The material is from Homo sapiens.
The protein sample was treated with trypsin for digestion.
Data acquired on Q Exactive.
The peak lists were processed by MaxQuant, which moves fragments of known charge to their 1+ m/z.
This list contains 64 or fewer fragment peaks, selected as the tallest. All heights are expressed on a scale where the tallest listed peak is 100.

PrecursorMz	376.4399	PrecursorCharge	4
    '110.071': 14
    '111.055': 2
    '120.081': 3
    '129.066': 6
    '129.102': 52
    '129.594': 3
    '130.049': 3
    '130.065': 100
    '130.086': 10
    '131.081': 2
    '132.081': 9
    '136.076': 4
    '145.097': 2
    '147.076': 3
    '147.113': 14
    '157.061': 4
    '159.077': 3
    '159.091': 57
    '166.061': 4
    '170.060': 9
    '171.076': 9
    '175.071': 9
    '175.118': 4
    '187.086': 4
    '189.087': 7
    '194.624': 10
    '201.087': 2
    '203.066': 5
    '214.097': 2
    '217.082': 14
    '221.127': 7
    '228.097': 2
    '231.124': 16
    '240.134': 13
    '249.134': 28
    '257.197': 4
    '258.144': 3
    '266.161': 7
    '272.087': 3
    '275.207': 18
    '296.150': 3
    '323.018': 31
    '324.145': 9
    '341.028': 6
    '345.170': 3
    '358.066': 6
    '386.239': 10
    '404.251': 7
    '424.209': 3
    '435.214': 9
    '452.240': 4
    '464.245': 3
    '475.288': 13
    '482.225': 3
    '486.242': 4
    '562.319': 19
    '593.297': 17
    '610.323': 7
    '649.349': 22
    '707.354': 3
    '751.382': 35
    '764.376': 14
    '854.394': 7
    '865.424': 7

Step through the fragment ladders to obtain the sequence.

The precursor has m/z 376.4399 and charge 4+, which gives a neutral mass of 1501.730 Da.

y ions, from the C-terminus, starting at water plus a proton (19.018):
y1 147.113: +128.095 = K
y2 275.207: +128.094 = K
y3 404.251: +129.044 = E
y4 475.288: +71.037 = A
y5 562.319: +87.031 = S
y6 649.349: +87.030 = S
y7 764.376: +115.027 = D
y8 865.424: +101.048 = T
Interval from the last y ion to the full peptide (MH+): 637.31 = an unread stretch

The b-ion series, read from the N-terminus, with a start of 1.007 (one proton):
b2 266.161: +265.154 = a gap, perhaps H + K
b3 452.240: +186.079 = W
b? 854.394: +402.154 = an unread stretch

b 452.240 plus y 865.424 differs from the neutral mass plus two protons by 186.08 = W

Partial sequence: {265.154}WWTDSSAEKK.

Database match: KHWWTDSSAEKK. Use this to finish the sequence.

KH weighs 265.154, for the gap of 265.154.
Whole peptide: calculated 1501.731 Da, measured 1501.730.

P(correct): 99%
Fragment matches: 110.071 = Imm-H, 129.102 = y1-H2O+, 129.594 = y2-NH3++, 130.086 = y1-NH3+, 147.113 = y1+, 159.091 = Imm-W, 249.134 = b2-NH3+, 257.197 = y2-H2O+, 266.161 = b2+, 275.207 = y2+, 386.239 = y3-H2O+, 404.251 = y3+, 424.209 = y8-H2O++, 435.214 = b3-NH3+, 452.240 = b3+, 475.288 = y4+, 562.319 = y5+, 649.349 = y6+, 764.376 = y7+, 854.394 = b6+, 865.424 = y8+